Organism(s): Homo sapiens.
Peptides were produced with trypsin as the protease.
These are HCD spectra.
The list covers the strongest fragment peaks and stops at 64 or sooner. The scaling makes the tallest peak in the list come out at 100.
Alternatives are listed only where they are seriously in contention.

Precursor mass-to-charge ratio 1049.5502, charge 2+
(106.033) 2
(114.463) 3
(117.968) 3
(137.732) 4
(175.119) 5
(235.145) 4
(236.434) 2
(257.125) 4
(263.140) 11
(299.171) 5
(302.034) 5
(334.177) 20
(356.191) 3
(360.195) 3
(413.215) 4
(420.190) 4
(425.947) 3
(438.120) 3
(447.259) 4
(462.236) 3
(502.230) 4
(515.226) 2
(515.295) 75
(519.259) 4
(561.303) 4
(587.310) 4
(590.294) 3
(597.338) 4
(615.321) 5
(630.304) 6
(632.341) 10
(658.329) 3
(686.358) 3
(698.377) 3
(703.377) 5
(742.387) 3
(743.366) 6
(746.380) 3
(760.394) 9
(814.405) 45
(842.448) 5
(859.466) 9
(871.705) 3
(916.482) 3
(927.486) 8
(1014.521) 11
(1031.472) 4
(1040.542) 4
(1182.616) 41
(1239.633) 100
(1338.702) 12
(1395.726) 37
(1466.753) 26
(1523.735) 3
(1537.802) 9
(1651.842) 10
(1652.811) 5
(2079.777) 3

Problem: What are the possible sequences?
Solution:
  VYAINAAGVGPASLPSDPATAR (near certain, 99%)

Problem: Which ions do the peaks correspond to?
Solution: y13 at 1239.633; y5 at 515.295; y8 at 814.405; y12 at 1182.616; y15 at 1395.726; y16 at 1466.753; b3 at 334.177; y14 at 1338.702; y10 at 1014.521; b2 at 263.140; b6 at 632.341; y18 at 1651.842; b8 at 760.394; y17 at 1537.802; b9 at 859.466; y9 at 927.486; b8-NH3 at 743.366; b7 at 703.377; b9-NH3 at 842.448; y1 at 175.119; b6-NH3 at 615.321; internal AIN at 299.171; precursor-H2O++ at 1040.542; b4 at 447.259; b5 at 561.303; internal NAA at 257.125; a2 at 235.145; b8-H2O at 742.387; b10 at 916.482; b7-NH3 at 686.358; internal YAIN at 462.236

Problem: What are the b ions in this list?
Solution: b2, b3, b4, b5, b6, b7, b8, b9 and b10.

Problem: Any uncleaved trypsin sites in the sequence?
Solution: No site was missed.

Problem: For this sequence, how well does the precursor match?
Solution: The deviation from the calculated m/z of 1049.5500 is +0.2 ppm.

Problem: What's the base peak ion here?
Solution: The ion at m/z 1239.633 is y13, corresponding to the last 13 residues (GPASLPSDPATAR), charge 1+.